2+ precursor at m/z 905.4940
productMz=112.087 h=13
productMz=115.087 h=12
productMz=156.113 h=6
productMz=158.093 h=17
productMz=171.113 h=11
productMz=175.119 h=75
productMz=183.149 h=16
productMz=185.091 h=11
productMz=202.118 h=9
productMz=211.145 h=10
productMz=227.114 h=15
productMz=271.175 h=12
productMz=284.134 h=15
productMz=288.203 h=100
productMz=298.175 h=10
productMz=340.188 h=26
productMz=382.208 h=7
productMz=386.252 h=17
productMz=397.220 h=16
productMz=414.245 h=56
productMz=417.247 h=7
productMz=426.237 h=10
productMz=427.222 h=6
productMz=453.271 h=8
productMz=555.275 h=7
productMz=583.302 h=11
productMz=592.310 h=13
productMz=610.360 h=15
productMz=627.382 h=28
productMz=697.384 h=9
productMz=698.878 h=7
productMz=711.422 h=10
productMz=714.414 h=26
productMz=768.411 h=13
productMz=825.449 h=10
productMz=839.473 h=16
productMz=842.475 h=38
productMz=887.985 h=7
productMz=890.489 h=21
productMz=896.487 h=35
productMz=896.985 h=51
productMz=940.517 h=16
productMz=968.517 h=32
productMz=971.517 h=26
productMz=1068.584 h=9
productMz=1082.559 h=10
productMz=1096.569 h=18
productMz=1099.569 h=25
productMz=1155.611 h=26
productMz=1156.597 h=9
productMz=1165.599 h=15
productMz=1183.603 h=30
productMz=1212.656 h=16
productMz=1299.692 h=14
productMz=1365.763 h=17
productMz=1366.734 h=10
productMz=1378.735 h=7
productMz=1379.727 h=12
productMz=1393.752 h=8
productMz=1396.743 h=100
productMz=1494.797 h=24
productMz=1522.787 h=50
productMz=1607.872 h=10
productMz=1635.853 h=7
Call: LGSRPSLQEQSPLELR
Match confidence: 0.99
Close rivals: none found
PTMs: none | Elemental formula: C77H132N24O26 | Error: -0.6 ppm | Share of listed intensity explained: 90% | Bond coverage: 12 of 15 | Stretches of unproven order: L1-G2, S3-R4, P12-L13
Ions assigned: 112.087: imm(R-NH3) | 158.093: y1-NH3 | 171.113: b2 | 175.119: y1 | 183.149: PL-CO internal | 185.091: PS internal | 211.145: PL internal | 271.175: y2-NH3 | 288.203: y2 | 298.175: PSL internal | 340.188: PLE internal | 386.252: a4 | 397.220: b4-NH3 | 414.245: b4 | 417.247: y3 | 426.237: PSLQ internal | 427.222: SPLE internal | 453.271: PLEL internal | 555.275: PSLQE internal | 583.302: b11-H2O^2 | 592.310: b11^2 | 610.360: y5-NH3 | 627.382: y5 | 697.384: b13^2 | 698.878: y12^2 | 711.422: b7 | 714.414: y6 | 768.411: y13-NH3^2 | 825.449: y7-NH3 | 839.473: b8 | 842.475: y7 | 896.487: precursor-H2O^2 | 896.985: precursor-NH3^2 | 940.517: a9 | 968.517: b9 | 971.517: y8 | 1068.584: a10 | 1082.559: y9-NH3 | 1096.569: b10 | 1099.569: y9 | 1155.611: a11 | 1165.599: b11-H2O | 1183.603: b11 | 1212.656: y10 | 1299.692: y11 | 1378.735: y12-H2O | 1379.727: y12-NH3 | 1393.752: b13 | 1396.743: y12 | 1494.797: a14 | 1522.787: b14 | 1607.872: a15 | 1635.853: b15

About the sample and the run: Sample details: run type: standard. Frag. method: HCD. The peptides are synthetic standards.